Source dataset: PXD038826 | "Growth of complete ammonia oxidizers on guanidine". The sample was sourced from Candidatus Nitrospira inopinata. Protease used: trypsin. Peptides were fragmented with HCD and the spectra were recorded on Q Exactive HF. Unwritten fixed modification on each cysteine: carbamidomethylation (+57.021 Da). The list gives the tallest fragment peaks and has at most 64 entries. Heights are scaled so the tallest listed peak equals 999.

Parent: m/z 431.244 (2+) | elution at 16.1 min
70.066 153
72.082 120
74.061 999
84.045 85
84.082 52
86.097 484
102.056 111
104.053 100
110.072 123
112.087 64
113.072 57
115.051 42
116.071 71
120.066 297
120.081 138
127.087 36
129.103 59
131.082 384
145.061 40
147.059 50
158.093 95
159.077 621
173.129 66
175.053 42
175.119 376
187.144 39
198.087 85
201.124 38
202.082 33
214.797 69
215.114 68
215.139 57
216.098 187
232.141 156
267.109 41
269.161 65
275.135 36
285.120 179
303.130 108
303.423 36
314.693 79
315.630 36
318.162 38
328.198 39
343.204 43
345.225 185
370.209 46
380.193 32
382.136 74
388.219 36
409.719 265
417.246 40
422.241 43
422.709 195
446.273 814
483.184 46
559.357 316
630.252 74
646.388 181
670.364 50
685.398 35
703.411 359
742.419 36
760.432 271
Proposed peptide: TGGSITLGR
Posterior probability: 99%
Molecular formula: C35H64N12O13
Theoretical neutral mass: 860.4716 Da
Share of listed intensity explained: 71%
Backbone bonds with an ion: 8 of 8
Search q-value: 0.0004
Protein: Outer membrane protein assembly factor BamA (NITINOP_3137, A0A0S4KXM9)
Taxon: Candidatus Nitrospira
Observed mass: 860.473 Da
Explained peaks:
74.061: a1
86.097: imm. L/I
112.087: imm. R-17
115.051: int(GG)
131.082: a2
145.061: int(GS)
158.093: y1-17
159.077: b2
173.129: int(SI-28)
175.119: y1
187.144: int(IT-28)
198.087: b3-18
201.124: int(SI)
202.082: int(GGS)
215.114: y2-17
215.139: int(IT)
216.098: b3
232.141: y2
275.135: a4
285.120: b4-18
303.130: b4
314.693: y6-18(2+)
328.198: y3-17
343.204: y7-18(2+)
345.225: y3
422.241: parent-18(2+)
446.273: y4
559.357: y5
646.388: y6
685.398: y7-18
703.411: y7
742.419: y8-18
760.432: y8